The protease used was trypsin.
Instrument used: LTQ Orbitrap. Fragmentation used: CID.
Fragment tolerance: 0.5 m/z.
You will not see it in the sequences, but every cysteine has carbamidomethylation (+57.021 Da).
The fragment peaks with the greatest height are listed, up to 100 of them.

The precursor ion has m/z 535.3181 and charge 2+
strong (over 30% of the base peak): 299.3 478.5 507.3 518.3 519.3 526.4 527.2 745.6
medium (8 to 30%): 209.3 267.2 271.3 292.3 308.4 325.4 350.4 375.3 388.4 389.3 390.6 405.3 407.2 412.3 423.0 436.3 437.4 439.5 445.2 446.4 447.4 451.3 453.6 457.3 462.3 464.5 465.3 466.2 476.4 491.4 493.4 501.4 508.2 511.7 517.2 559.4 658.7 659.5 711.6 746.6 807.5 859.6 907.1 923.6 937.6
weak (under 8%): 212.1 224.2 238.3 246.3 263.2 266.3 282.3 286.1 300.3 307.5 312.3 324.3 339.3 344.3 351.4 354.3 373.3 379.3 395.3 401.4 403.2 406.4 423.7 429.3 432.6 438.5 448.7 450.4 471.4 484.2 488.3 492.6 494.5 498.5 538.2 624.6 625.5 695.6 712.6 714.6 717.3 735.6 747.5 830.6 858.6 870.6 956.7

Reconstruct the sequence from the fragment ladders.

From precursor m/z 535.3181 and charge 2+, the neutral mass comes to 1068.622 Da.

y series (read from the C-terminus; start 19.018, water plus a proton):
y2 246.3: +227.3 = perhaps A + R, or K/Q + V, or L/I + N (order unknown)
y4 446.4: +200.1 = perhaps A + E, or L/I + S, or T + V (order unknown)
y5 559.4: +113.0 = L/I
y? 745.6: +186.2 = perhaps W, or A + D, or E + G, or S + V (order unknown)
y? 858.6: +113.0 = L/I
From the last y ion up to MH+: 211.0 = perhaps N + P (order unknown)

In the b series, reading runs from the N-terminus and begins at a proton (1.007):
b? 325.4: +324.4 = a gap, not read here
b? 412.3: +86.9 = S
b? 624.6: +212.3 = perhaps D + P, or L/I + V (order unknown)
b? 923.6: +299.0 = perhaps L/I + W (order unknown)
Difference between MH+ less water and the last b ion: 128.0 = K/Q

Between the cleavages of b 412.3 and y 559.4, by the precursor mass: 98.9 = V
Between the cleavages of b 923.6 and y 246.3, by the precursor mass: 99.3 = V

Sequence with mass gaps: <gap 211.0>LSVL<gap 200.1>V(K/Q). Any L could be I.

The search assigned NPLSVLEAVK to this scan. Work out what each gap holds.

NP weighs 211.096, for the gap of 211.0.
EA weighs 200.080, for the gap of 200.1.
Its calculated mass is 1068.618 Da, and the precursor gives 1068.622.

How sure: very strong, 99%
Ions assigned: 246.3 [y2], 299.3 [y3-H2O], 325.4 [b3], 395.3 [b4-NH3], 412.3 [b4], 446.4 [y4], 478.5 [y9^2], 493.4 [b5-H2O], 526.4 [parent-H2O^2], 559.4 [y5], 624.6 [b6], 745.6 [y7], 746.6 [y7+i], 807.5 [b8-NH3], 858.6 [y8], 923.6 [b9], 937.6 [y9-H2O]